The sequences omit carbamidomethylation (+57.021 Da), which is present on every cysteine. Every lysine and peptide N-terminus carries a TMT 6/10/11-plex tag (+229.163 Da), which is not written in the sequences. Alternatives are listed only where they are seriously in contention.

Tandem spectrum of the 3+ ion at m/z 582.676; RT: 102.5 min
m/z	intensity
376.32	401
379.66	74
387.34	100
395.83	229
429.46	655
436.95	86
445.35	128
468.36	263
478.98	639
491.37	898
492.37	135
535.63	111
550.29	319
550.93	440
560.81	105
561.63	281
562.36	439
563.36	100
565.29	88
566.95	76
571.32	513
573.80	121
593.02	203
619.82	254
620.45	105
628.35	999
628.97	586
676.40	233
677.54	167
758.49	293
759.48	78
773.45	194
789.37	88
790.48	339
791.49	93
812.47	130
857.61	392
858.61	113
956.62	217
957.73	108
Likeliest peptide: VITSQVVNNADK
Probability: 0.99
Other contenders: n/a
Share of listed intensity explained: 65%
Bond coverage: 7 of 11
Protein match: Inter-alpha-trypsin inhibitor heavy chain H1 (Itih1, Q61702)
Position in protein: 67-78
Protein's organism: Mus musculus
Peak labels:
376.32	401	y1
379.66	74	b5(2+)
387.34	100	?
395.83	229	y5(2+)
429.46	655	b6(2+)
436.95	86	?
445.35	128	y6(2+)
468.36	263	?
478.98	639	b7(2+)
491.37	898	y2
492.37	135	y2 iso1
535.63	111	?
550.29	319	?
550.93	440	?
560.81	105	?
561.63	281	?
562.36	439	y3
563.36	100	y3 iso1
565.29	88	?
566.95	76	?
571.32	513	?
573.80	121	?
593.02	203	b9(2+)
619.82	254	?
620.45	105	?
628.35	999	b10(2+)
628.97	586	?
676.40	233	y4
677.54	167	?
758.49	293	b5
759.48	78	b5 iso1
773.45	194	y5-NH3
789.37	88	?
790.48	339	y5
791.49	93	y5 iso1
812.47	130	?
857.61	392	b6
858.61	113	b6 iso1
956.62	217	b7
957.73	108	b7 iso1

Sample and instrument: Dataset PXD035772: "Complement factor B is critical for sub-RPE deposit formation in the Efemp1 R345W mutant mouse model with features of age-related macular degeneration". Sample origin: Mus musculus. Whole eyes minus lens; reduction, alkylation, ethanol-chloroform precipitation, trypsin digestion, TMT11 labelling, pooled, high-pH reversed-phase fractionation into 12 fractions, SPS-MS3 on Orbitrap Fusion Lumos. Protease for the digest: trypsin. Which instrument and fragmentation? Orbitrap Fusion Lumos and CID. Fragment m/z values are accurate only to about 0.5.